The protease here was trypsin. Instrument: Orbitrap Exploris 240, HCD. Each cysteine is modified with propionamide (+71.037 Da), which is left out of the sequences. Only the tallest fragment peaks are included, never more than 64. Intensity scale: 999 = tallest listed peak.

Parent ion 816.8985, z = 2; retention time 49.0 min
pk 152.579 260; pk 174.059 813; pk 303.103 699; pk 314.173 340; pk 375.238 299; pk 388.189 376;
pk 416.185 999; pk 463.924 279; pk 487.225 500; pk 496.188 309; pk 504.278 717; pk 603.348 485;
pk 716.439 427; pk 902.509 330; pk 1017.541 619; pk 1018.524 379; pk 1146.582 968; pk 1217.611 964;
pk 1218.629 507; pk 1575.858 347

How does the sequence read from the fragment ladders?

The precursor ion at m/z 816.8985 carries charge 2+, so its neutral mass is 1631.782 Da.

y series (read from the C-terminus; start 19.018, water plus a proton):
y 375.238: +356.220 = residues left unassigned
y 504.278: +129.040 = E
y 603.348: +99.070 = V
y 716.439: +113.091 = L/I
y 902.509: +186.070 = W
y 1017.541: +115.032 = D
y 1146.582: +129.041 = E
y 1217.611: +71.029 = A
From the last y ion up to MH+: 415.18 = residues left unassigned

b-ion series, N-terminus onward, starting at 1.007 (a proton):
b1 174.059: +173.052 = M with the terminal +42.01
b2 303.103: +129.044 = E
b3 416.185: +113.082 = L/I
b4 487.225: +71.040 = A

Together the steps give [Acetyl]-MELAEDWLVE(356.220 Da), with each open stretch written as its mass. L stands for leucine or isoleucine, which have the same mass.

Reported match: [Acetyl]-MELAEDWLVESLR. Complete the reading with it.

356.220 = SLR (calculated 356.217)
Calculated mass 1631.787 Da; observed 1631.782 Da.

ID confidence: very high, 99%
Fragment matches: 375.238: y3, 504.278: y4, 603.348: y5, 716.439: y6, 902.509: y7, 1017.541: y8, 1146.582: y9, 1217.611: y10, 174.059: b1, 303.103: b2, 416.185: b3, 487.225: b4, 388.189: a3, 314.173: internal ELA